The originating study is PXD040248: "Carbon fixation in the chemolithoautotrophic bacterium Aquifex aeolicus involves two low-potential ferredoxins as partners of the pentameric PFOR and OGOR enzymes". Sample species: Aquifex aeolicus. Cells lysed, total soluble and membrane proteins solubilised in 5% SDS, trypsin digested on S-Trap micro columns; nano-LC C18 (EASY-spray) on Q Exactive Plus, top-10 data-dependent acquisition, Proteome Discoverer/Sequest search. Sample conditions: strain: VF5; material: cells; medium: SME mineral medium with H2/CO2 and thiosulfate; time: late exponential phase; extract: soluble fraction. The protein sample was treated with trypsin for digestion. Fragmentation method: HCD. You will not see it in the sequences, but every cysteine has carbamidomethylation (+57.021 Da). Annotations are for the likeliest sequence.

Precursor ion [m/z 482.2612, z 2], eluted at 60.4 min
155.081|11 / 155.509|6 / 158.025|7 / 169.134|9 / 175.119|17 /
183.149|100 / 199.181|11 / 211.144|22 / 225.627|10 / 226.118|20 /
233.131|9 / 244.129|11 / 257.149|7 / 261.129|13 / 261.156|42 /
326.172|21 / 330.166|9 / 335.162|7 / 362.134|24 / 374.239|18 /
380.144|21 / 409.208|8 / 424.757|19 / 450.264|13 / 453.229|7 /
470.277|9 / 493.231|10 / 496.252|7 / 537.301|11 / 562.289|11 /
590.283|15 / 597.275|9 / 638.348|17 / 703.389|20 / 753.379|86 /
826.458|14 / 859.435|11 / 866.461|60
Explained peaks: y2 261.156; y3 374.239; y4 537.301; y5 638.348; y6 753.379; y7 866.461; b2 211.144; b3 326.172; b5 590.283; y2-NH3 244.129; b4-H2O 409.208; a2 183.149; a5 562.289; internal LDT 330.166; internal DTY-H2O 362.134; internal DTY 380.144; internal LDTY 493.231
Match: PLDTYLNK [confident]
Modified residues: none
Precursor error: +0.6 ppm
Cleavages seen: 6 of 7
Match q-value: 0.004
Protein match: Acetyl-CoA carboxylase biotin carboxylase subunit (accC, A0A7C5L4H4)
Residues: 55-62
Organism: Aquifex aeolicus
Cleavage: one end was not made by the enzyme
Residues the ladder does not order: N7-K8